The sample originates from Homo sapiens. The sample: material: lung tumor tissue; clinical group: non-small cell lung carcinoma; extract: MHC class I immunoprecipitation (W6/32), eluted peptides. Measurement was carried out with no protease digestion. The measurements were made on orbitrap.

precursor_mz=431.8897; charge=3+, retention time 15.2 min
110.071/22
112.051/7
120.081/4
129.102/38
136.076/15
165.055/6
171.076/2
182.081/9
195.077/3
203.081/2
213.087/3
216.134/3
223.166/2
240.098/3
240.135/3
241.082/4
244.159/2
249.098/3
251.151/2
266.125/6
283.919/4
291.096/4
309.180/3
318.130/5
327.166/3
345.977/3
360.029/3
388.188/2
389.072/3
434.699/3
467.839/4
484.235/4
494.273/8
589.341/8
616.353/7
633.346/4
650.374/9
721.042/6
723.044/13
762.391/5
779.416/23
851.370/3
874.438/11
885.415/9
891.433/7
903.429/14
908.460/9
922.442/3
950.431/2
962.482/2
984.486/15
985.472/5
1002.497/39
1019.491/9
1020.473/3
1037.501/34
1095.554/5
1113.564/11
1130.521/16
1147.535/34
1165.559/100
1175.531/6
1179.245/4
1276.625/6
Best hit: KQEEERGRVY (0.99)
Mods: none; Monoisotopic mass: 1292.6473 Da; Matched intensity: 40%; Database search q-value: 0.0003; Protein match: Cytospin-A (SPECC1L, Q69YQ0); Organism: Homo sapiens; Order not fixed by the main ion series: G7-V9
Fragment assignments:
120.081,b2-H2O 2+
136.076,Y immonium
182.081,y1
240.135,b2-NH3
494.273,y4
633.346,y5-NH3
650.374,y5
762.391,y6-NH3
779.416,y6
891.433,y7-NH3
908.460,y7
1019.491,y8-H2O
1020.473,y8-NH3
1037.501,y8
1095.554,b9-NH3
1165.559,y9